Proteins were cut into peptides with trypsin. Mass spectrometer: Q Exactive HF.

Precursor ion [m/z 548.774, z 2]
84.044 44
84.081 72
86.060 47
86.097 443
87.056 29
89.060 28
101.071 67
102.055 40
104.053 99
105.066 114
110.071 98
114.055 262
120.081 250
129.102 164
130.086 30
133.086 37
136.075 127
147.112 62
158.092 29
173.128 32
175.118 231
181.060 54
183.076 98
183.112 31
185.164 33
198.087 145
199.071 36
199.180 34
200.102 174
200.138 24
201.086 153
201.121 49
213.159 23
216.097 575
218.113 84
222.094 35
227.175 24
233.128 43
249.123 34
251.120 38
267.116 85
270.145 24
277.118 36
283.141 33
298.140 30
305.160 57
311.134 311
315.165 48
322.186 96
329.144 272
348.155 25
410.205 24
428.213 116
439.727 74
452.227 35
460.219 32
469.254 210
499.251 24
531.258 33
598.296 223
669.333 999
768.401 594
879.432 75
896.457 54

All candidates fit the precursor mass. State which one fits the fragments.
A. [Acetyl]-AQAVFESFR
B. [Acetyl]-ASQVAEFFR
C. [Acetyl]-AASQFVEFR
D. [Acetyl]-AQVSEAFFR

The peptide is [Acetyl]-ASQVAEFFR (B). The number of matched b and y ions is 3 for A, 12 for B, 3 for C and 6 for D.

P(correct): 99%
Annotation: {"imm E-H2O": 84.044, "a1": 86.060, "imm Q": 101.071, "imm E": 102.055, "b1": 114.055, "imm F": 120.081, "y1-NH3": 158.092, "y1": 175.118, "b2-H2O": 183.076, "internal-SQ-H2O": 198.087, "b2": 201.086, "internal-SQ": 216.097, "internal-EF-CO": 249.123, "internal-EF": 277.118, "y2-NH3": 305.160, "b3-H2O": 311.134, "internal-SQV": 315.165, "y2": 322.186, "b3": 329.144, "internal-AEF": 348.155, "b4-H2O": 410.205, "b4": 428.213, "y7-H2O++": 439.727, "y3-NH3": 452.227, "y3": 469.254, "b5": 499.251, "y4": 598.296, "y5": 669.333, "y6": 768.401, "y7-NH3": 879.432, "y7": 896.457}